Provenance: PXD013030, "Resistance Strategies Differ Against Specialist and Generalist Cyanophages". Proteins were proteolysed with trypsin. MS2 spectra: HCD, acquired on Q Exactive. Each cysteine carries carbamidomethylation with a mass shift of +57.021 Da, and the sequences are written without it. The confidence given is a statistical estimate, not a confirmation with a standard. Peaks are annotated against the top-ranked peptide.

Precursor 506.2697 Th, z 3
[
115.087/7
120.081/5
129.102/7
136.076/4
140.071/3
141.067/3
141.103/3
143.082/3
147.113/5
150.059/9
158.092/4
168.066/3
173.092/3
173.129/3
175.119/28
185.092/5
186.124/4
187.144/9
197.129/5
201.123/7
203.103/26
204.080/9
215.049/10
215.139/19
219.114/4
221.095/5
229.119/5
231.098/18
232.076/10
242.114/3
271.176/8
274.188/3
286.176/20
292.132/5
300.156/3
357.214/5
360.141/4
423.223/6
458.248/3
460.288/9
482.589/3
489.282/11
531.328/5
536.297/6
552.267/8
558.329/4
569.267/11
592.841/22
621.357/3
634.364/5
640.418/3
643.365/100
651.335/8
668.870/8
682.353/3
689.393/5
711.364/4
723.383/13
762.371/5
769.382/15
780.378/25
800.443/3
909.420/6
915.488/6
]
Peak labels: 175.119 y1 +R, 274.188 y2 +V, 460.288 y4 +SV, 531.328 y5 +A, 689.393 y7 +GT, 915.488 y9 +PE, 458.248 y9^2+, 536.297 y10^2+ +R, 592.841 y11^2+ +L, 643.365 y12^2+ +T, 723.383 y13^2+ +C, 482.589 y13^3+, 232.076 b2 +AC, 158.092 y1-NH3, 634.364 y12-H2O^2+, 204.080 a2, 286.176 int SVV, 357.214 int ASVV
What it could be:
#1 ACTLRPEGTASVVR - 99%
Modified residues: only the fixed ones
Calculated monoisotopic mass: 1515.7828 Da
Cleavages seen: 10 of 13
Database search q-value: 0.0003
Observed mass: 1515.787 Da
Residues the ladder does not order: P6-E7, G8-T9, S11-V12
Probable co-eluting peptide: TEEVEFEK/2 at m/z 505.74, with 147.113 y1, 231.098 b2, 360.141 b3, 423.223 y3, 552.267 y4, 651.335 y5, 780.378 y6, 909.420 y7